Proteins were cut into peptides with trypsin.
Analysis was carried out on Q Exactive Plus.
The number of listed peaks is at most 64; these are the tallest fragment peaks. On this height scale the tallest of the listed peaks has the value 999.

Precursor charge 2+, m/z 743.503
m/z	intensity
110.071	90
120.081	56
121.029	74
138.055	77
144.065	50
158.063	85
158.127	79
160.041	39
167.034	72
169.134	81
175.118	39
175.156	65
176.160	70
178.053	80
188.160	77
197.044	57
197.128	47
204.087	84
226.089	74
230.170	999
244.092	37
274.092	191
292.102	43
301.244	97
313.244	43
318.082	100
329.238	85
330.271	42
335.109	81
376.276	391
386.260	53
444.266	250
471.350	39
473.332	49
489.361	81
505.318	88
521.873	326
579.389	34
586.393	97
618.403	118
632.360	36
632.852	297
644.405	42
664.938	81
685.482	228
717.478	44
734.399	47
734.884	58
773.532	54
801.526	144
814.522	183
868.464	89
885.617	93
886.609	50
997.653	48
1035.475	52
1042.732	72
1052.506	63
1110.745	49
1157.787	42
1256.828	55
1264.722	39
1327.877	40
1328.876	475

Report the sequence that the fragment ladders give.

The precursor appears at m/z 743.503 with charge 2+; its neutral mass is 1484.991 Da.

y series, reading in from the C-terminus, initial value water plus a proton (19.018):
y1 376.276: +357.258 = K(+229.16)
y2 489.361: +113.085 = L/I
y4 685.482: +196.121 = possibly P + V
y5 1042.732: +357.250 = K(+229.16)
MH+ exceeds the last y ion by 443.27, corresponding to possibly D + V, after taking off the terminal +229.16

b ladder from the N-terminus, baseline proton = 1.007:
b1 329.238: +328.231 = V with the terminal +229.16
b2 444.266: +115.028 = D
b3 801.526: +357.260 = K(+229.16)
b5 997.653: +196.127 = possibly P + V
b6 1110.745: +113.092 = L/I
Step from the final b ion to the whole peptide (MH+ - H2O): 357.24 = K(+229.16)

Result: (+229.16)-VDK(+229.16)<196.127>LK(+229.16), incomplete where a mass is shown. L stands for leucine or isoleucine, which have the same mass.

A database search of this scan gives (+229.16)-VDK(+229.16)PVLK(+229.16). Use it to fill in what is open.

PV accounts for the 196.127 gap (calc. 196.121).
The whole peptide comes to 1484.990 Da, against 1484.991 measured.

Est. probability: 98%
Peak labels: {"y1": 376.276, "y2": 489.361, "y4": 685.482, "y5": 1042.732, "y5^2": 521.873, "y6": 1157.787, "y6^2": 579.389, "b1": 329.238, "b2": 444.266, "b3": 801.526, "b5": 997.653, "b6": 1110.745, "y2-H2O": 471.350, "a1": 301.244, "a3": 773.532, "cleaved tag": 230.170}